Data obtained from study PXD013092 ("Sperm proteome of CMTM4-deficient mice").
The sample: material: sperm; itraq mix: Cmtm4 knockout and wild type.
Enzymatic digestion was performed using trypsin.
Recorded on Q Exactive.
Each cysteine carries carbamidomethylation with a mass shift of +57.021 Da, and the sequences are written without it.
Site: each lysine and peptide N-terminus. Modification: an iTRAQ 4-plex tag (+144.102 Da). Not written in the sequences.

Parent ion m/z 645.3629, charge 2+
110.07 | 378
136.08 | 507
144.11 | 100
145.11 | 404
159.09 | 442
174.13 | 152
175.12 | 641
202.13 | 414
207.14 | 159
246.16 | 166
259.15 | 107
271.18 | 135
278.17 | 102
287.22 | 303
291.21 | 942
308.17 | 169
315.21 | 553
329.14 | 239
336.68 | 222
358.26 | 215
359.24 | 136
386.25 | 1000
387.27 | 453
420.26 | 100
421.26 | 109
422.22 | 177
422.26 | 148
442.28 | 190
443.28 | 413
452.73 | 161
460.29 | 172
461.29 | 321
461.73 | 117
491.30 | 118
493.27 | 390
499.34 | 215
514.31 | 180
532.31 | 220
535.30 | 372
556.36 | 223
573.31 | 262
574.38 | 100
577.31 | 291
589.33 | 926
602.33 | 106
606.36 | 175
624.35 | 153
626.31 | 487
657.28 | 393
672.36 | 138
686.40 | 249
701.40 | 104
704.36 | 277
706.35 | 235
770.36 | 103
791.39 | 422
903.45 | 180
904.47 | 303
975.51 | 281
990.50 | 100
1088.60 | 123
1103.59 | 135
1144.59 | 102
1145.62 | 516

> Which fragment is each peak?
175.12  y1 +R
387.27  y3 +VI
589.33  y5 +SD
704.36  y6 +N(deam)
791.39  y7 +S
904.47  y8 +L
975.51  y9 +A
1088.60  y10 +L
202.13  b1 +G
315.21  b2 +L
386.25  b3 +A
499.34  b4 +L
701.40  b6 +SN(deam)
903.45  b8 +SD
271.18  y2-NH3
174.13  a1
287.22  a2
358.26  a3
145.11  whole tag

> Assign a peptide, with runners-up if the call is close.
GLALSN(deam)SDVIR
Estimated confidence: secure